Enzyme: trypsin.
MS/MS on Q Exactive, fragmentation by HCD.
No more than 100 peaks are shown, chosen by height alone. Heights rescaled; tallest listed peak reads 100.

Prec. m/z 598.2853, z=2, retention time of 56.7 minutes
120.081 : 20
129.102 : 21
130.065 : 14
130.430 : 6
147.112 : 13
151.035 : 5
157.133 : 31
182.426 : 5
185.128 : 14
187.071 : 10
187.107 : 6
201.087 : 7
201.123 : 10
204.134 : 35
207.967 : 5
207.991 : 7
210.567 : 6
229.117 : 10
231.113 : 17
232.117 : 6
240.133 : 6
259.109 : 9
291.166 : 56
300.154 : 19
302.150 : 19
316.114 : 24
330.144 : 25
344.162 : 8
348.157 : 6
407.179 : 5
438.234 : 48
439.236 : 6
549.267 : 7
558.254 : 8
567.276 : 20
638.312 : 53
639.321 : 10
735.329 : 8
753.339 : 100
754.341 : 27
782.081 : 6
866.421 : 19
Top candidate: [Gln->pyro-Glu]-QFALDAEFSGK
Assignment confidence: high, 99%
Alternative assignments: none in contention
Mods: cyclisation to pyroglutamate on the N-terminus
Precursor mass error: +0.3 ppm
Explained intensity: 90%
Cleavages seen: 9 of 10
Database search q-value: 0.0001
Residues whose order the peaks leave open: Q1-F2
Peak annotations:
120.081 → imm F
129.102 → y1-H2O
147.112 → y1
157.133 → internal AL-CO
185.128 → internal AL
187.071 → internal DA
187.107 → y2-NH3
201.087 → internal AE
201.123 → internal LD-CO
204.134 → y2
229.117 → internal LD
231.113 → a2
232.117 → a2 M+1
259.109 → b2
291.166 → y3
300.154 → internal ALD
302.150 → a3
316.114 → internal DAE
330.144 → b3
348.157 → internal AEF
438.234 → y4
439.236 → y4 M+1
549.267 → y5-H2O
558.254 → b5
567.276 → y5
638.312 → y6
639.321 → y6 M+1
735.329 → y7-H2O
753.339 → y7
754.341 → y7 M+1
866.421 → y8